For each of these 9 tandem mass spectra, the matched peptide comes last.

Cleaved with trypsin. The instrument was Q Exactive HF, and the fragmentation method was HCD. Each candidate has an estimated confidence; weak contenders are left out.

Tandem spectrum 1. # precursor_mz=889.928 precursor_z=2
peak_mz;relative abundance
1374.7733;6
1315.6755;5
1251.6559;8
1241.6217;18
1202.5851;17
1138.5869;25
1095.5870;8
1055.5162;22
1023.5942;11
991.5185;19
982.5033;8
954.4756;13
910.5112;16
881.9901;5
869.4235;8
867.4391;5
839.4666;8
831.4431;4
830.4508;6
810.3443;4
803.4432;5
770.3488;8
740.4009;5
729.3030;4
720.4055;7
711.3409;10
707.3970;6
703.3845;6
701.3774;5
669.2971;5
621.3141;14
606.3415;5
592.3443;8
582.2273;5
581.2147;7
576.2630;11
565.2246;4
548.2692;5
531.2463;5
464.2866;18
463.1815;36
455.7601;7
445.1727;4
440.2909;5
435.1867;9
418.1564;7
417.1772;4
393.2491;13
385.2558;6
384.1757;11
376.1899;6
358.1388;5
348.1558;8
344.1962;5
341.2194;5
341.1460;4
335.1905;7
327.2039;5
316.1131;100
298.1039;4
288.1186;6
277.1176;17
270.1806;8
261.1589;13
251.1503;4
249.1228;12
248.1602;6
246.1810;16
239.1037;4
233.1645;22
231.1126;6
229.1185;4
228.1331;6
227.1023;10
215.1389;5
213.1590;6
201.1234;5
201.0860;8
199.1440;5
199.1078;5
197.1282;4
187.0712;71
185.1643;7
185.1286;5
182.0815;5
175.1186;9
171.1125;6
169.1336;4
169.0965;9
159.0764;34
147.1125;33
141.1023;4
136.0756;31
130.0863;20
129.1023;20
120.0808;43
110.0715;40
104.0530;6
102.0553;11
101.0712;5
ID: DAEFLFTSM[Oxidation]QQAFVK isolated at M+1, confident
Matched intensity: 59%
Order taken from the database: D1-A2
Explained peaks: 147.11 y1, 246.18 y2, 393.25 y3, 464.29 y4, 592.34 y5, 720.41 y6, 867.44 y7, 954.48 y8, 1055.52 y9, 1202.59 y10, 1315.68 y11, 187.07 b2, 316.11 b3, 463.18 b4, 576.26 b5, 129.10 y1-H2O, 130.09 y1-NH3, 803.44 y7-CH4SO, 991.52 y9-CH4SO, 1138.59 y10-CH4SO, 298.10 b3-H2O, 445.17 b4-H2O, 159.08 a2, 288.12 a3, 435.19 a4, 548.27 a5, 201.09 int. AE, 231.11 int. FT-H2O, 233.16 int. FL-CO, 249.12 int. FT, 261.16 int. FL, 277.12 int. EF, 348.16 int. AEF, 101.07 immonium Q, 102.06 immonium E, 104.05 immonium M, 120.08 immonium F

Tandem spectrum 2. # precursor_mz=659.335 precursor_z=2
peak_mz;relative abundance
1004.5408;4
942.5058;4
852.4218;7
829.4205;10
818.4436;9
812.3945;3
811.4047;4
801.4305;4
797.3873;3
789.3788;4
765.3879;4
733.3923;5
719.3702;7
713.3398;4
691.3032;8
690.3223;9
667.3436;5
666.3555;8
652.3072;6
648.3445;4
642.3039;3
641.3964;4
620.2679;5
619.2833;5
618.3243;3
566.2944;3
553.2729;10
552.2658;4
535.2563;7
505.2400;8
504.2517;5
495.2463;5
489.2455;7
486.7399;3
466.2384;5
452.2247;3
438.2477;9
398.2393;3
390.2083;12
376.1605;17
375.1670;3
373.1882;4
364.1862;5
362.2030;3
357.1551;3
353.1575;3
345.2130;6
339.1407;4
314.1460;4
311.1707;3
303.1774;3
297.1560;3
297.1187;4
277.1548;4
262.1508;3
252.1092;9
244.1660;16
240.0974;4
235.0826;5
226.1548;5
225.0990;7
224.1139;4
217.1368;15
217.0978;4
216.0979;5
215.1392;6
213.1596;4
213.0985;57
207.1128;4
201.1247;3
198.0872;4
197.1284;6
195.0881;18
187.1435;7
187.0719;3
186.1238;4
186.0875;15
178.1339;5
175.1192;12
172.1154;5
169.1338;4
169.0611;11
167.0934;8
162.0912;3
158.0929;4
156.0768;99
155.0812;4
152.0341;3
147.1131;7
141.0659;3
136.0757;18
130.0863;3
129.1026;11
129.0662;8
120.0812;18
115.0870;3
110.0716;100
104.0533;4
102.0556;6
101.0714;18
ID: LTNHSLYLYGH, confident
Matched intensity: 57%
Order taken from the database: L1-T2
Explained peaks: 156.08 y1, 213.10 y2, 376.16 y3, 489.25 y4, 652.31 y5, 765.39 y6, 852.42 y7, 495.25 y8²⁺, 552.27 y9²⁺, 215.14 b2, 466.24 b4, 553.27 b5, 666.36 b6, 829.42 b7, 942.51 b8, 195.09 y2-H2O, 197.13 b2-H2O, 311.17 b3-H2O, 535.26 b5-H2O, 648.34 b6-H2O, 811.40 b7-H2O, 812.39 b7-NH3, 187.14 a2, 438.25 a4, 801.43 a7, 198.09 int. TN-H2O, 201.12 int. SL, 216.10 int. TN, 224.11 int. NH-CO, 225.10 int. HS, 252.11 int. NH, 277.15 int. LY, 339.14 int. NHS, 353.16 int. TNH, 364.19 int. SLY, 452.22 int. NHSL, 110.07 immonium H, 136.08 immonium Y

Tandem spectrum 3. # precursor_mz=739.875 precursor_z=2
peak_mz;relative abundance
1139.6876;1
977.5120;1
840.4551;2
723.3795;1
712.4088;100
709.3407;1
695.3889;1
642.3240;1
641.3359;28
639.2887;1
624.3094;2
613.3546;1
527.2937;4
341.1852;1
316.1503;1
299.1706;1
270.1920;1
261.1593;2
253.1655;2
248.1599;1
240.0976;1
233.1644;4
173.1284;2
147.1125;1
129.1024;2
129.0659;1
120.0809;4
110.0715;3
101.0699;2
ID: TVDWHVVSVDGHK, probable
Matched intensity: 11%
Order taken from the database: T1-D3, S8-H12
Explained peaks: 147.11 y1, 642.32 y6, 840.46 y8, 977.51 y9, 316.15 b3, 639.29 b5, 129.10 y1-H2O, 624.31 y6-H2O, 723.38 y7-H2O, 173.13 a2, 110.07 immonium H

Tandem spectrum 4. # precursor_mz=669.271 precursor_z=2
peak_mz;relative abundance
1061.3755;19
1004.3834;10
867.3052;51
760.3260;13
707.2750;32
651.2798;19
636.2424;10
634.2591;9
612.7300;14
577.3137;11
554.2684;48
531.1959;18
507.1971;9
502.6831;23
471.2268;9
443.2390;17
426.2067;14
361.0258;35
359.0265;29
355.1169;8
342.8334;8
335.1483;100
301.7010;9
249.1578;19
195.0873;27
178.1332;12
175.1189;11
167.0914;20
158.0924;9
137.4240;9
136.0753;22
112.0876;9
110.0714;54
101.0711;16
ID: LYGHC[Carbamidomethyl]AEGDC[Carbamidomethyl]R, confident
Matched intensity: 68%
Order taken from the database: G8-D9
Explained peaks: 175.12 y1, 335.15 y2, 507.20 y4, 636.24 y5, 707.28 y6, 867.31 y7, 1004.38 y8, 502.68 y8²⁺, 1061.38 y9, 531.20 y9²⁺, 612.73 y10²⁺, 471.23 b4, 158.09 y1-NH3, 249.16 a2, 443.24 a4, 167.09 int. GH-CO, 195.09 int. GH, 355.12 int. GHC[Carbamidomethyl], 110.07 immonium H, 112.09 immonium R-NH3, 136.08 immonium Y

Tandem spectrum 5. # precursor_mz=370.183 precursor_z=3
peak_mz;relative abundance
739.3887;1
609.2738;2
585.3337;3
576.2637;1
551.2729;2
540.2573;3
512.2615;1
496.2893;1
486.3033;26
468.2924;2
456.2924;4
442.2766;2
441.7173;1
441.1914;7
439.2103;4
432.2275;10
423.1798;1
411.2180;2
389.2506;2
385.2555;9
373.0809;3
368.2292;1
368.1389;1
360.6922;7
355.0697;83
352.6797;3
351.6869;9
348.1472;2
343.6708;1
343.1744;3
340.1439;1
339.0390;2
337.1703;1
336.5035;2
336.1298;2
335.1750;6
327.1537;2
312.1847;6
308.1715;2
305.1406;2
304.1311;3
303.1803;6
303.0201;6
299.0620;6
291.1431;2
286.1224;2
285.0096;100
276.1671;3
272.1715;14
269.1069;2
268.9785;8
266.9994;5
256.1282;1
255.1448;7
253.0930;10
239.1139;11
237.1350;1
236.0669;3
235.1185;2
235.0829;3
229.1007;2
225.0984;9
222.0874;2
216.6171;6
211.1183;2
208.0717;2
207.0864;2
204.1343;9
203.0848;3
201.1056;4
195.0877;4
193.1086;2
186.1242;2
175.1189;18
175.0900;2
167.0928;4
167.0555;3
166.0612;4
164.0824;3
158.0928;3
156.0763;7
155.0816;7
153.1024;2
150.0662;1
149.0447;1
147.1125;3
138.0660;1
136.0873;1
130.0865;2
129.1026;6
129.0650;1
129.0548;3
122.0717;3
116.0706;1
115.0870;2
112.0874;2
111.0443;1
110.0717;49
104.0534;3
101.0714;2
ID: THMAVHPMGK, probable
Matched intensity: 20%
Order taken from the database: none
Explained peaks: 147.11 y1, 204.13 y2, 335.18 y3, 432.23 y4, 216.62 y4²⁺, 739.39 y7, 336.50 y9³⁺, 239.11 b2, 441.19 b4, 540.26 b5, 129.10 y1-H2O, 130.09 y1-NH3, 186.12 y2-H2O, 423.18 b4-H2O, 211.12 a2, 512.26 a5, 104.05 immonium M, 110.07 immonium H

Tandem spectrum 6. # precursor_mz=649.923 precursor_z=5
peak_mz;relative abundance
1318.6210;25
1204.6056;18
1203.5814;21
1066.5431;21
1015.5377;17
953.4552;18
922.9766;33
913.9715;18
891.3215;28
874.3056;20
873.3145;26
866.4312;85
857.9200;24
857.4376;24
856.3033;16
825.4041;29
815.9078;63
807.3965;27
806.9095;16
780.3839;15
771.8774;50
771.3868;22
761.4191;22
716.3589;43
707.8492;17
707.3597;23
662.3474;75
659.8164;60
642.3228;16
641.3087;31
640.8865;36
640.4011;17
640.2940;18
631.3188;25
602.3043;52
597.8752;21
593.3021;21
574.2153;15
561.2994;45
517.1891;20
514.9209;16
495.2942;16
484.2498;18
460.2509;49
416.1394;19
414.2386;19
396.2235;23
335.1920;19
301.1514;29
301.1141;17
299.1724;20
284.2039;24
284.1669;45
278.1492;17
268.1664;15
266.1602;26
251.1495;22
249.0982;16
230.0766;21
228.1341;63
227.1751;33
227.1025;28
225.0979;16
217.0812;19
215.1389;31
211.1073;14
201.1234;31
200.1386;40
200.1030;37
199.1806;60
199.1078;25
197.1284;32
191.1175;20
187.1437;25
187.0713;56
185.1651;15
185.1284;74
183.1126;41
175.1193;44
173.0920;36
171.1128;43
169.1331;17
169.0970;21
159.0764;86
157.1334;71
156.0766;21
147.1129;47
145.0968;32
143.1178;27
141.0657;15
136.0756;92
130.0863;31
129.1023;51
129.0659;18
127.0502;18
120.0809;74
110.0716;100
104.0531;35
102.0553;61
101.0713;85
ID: DANDTGSTEVQVALLTAQIN[Deamidated]HLQGHFAEHK, confident
Matched intensity: 68%
Order taken from the database: D1-A2, S7-E9, V10-L14, G24-H25, A27-E28
Explained peaks: 147.11 y1, 284.17 y2, 484.25 y4, 631.32 y5, 211.11 y5³⁺, 825.40 y7, 953.46 y8, 1066.54 y9, 602.30 y10²⁺, 1318.62 y11, 659.82 y11²⁺, 716.36 y12²⁺, 780.38 y13²⁺, 815.91 y14²⁺, 866.43 y15²⁺, 922.98 y16²⁺, 187.07 b2, 301.11 b3, 416.14 b4, 517.19 b5, 574.22 b6, 891.32 b9, 129.10 y1-H2O, 130.09 y1-NH3, 266.16 y2-H2O, 807.40 y7-H2O, 593.30 y10-H2O²⁺, 707.36 y12-H2O²⁺, 707.85 y12-NH3²⁺, 771.39 y13-H2O²⁺, 771.88 y13-NH3²⁺, 806.91 y14-H2O²⁺, 857.92 y15-NH3²⁺, 913.97 y16-H2O²⁺, 873.31 b9-H2O, 874.31 b9-NH3, 159.08 a2, 143.12 int. VA-CO, 145.10 int. TA-CO, 157.13 int. AL-CO, 171.11 int. VA, 173.09 int. TA, 185.13 int. AL, 187.14 int. LT-CO, 197.13 int. LT-H2O, 199.18 int. LL-CO, 200.10 int. AQ, 200.14 int. VQ-CO, 215.14 int. LT, 217.08 int. DT, 227.18 int. LL, 228.13 int. VQ, 230.08 int. ND, 251.15 int. HL, 299.17 int. QVA, 301.15 int. TAQ, 101.07 immonium Q, 102.06 immonium E, 110.07 immonium H, 120.08 immonium F

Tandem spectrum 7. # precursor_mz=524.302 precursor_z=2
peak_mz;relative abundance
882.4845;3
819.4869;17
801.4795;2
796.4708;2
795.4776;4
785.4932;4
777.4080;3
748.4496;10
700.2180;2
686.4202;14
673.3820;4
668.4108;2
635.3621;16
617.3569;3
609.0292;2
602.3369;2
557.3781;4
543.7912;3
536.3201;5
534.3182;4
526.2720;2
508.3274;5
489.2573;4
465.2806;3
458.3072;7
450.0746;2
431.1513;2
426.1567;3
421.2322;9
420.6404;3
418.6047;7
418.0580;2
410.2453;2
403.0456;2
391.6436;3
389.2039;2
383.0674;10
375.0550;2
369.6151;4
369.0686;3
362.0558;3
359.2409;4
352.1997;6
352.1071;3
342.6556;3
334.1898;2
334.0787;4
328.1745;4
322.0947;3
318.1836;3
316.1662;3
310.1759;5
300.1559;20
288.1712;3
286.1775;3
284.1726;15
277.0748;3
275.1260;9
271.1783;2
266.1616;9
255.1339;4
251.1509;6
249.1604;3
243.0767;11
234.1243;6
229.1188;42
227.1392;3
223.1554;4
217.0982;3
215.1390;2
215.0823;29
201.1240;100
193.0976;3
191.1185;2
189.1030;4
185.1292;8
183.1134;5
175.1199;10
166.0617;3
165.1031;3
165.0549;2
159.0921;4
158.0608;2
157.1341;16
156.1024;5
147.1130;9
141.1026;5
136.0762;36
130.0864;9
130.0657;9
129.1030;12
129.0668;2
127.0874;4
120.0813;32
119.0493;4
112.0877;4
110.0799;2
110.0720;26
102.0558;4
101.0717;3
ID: DIAITLHHK, confident
Matched intensity: 44%
Order taken from the database: D1-I2
Explained peaks: 147.11 y1, 284.17 y2, 421.23 y3, 534.32 y4, 635.36 y5, 318.18 y5²⁺, 748.45 y6, 819.49 y7, 410.25 y7²⁺, 229.12 b2, 300.16 b3, 129.10 y1-H2O, 130.09 y1-NH3, 266.16 y2-H2O, 617.36 y5-H2O, 801.48 y7-H2O, 201.12 a2, 286.18 int. AIT, 334.19 int. TLH-H2O, 352.20 int. TLH, 465.28 int. ITLH, 489.26 int. TLHH, 110.07 immonium H

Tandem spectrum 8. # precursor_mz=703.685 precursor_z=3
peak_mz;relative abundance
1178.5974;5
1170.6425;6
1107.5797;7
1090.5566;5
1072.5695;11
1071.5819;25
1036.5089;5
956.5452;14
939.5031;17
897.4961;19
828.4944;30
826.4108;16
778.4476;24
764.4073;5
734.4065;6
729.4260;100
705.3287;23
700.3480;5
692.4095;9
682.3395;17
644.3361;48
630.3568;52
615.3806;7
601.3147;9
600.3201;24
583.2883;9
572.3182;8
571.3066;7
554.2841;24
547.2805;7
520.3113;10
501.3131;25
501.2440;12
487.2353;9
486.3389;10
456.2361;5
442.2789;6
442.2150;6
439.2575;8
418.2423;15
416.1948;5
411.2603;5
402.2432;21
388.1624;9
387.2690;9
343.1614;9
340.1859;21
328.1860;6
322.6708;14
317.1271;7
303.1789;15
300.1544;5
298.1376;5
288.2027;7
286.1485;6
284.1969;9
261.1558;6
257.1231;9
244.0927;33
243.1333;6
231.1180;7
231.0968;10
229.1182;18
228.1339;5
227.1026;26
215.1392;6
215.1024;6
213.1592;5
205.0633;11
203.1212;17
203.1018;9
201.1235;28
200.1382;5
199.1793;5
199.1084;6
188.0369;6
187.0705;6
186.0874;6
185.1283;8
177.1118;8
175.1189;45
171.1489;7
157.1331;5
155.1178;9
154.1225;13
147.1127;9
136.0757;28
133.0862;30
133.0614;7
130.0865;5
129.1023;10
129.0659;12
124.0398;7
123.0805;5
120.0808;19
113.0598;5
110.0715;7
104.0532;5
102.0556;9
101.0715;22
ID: DLDTASSQLADDVYEVVLR, confident
Matched intensity: 20%
Order taken from the database: D1-L2, D3-L9
Explained peaks: 175.12 y1, 288.20 y2, 387.27 y3, 486.34 y4, 615.38 y5, 778.45 y6, 439.26 y7²⁺, 1107.58 y9, 554.28 y9²⁺, 1178.60 y10, 229.12 b2, 1090.56 y9-NH3, 201.12 a2, 101.07 immonium Q, 102.06 immonium E, 136.08 immonium Y

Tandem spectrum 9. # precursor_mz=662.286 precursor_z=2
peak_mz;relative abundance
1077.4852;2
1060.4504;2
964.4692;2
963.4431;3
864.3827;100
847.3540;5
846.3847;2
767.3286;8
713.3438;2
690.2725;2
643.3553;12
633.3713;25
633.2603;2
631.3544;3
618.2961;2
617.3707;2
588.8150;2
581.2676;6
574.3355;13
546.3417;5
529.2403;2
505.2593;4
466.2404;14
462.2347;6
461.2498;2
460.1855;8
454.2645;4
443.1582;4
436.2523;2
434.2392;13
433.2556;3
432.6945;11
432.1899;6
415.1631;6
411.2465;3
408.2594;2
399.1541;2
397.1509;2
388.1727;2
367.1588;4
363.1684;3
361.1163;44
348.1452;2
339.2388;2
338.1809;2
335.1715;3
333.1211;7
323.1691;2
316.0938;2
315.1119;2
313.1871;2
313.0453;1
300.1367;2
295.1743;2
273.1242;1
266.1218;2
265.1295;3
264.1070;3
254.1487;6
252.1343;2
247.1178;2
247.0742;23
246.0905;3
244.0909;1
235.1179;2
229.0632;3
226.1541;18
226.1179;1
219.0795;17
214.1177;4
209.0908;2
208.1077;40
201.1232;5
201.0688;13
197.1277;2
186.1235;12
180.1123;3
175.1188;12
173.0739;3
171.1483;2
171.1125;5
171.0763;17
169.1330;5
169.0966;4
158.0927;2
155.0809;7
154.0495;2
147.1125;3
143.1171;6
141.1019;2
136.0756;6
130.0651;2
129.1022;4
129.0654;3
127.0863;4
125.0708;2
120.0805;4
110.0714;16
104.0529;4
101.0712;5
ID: N[Deamidated]MNVPGEDQYR, probable
Matched intensity: 51%
Order taken from the database: N1-M2, G6-E7
Explained peaks: 175.12 y1, 338.18 y2, 466.24 y3, 581.27 y4, 767.33 y6, 864.38 y7, 432.69 y7²⁺, 963.44 y8, 1077.49 y9, 247.07 b2, 361.12 b3, 460.19 b4, 158.09 y1-NH3, 847.35 y7-NH3, 229.06 b2-H2O, 443.16 b4-NH3, 219.08 a2, 333.12 a3, 432.19 a4, 127.09 int. PG-CO, 155.08 int. PG, 169.13 int. VP-CO, 186.12 int. NV-CO, 197.13 int. VP, 214.12 int. NV, 244.09 int. DQ, 246.09 int. MN, 254.15 int. VPG, 690.27 int. PGEDQY, 101.07 immonium Q, 104.05 immonium M, 136.08 immonium Y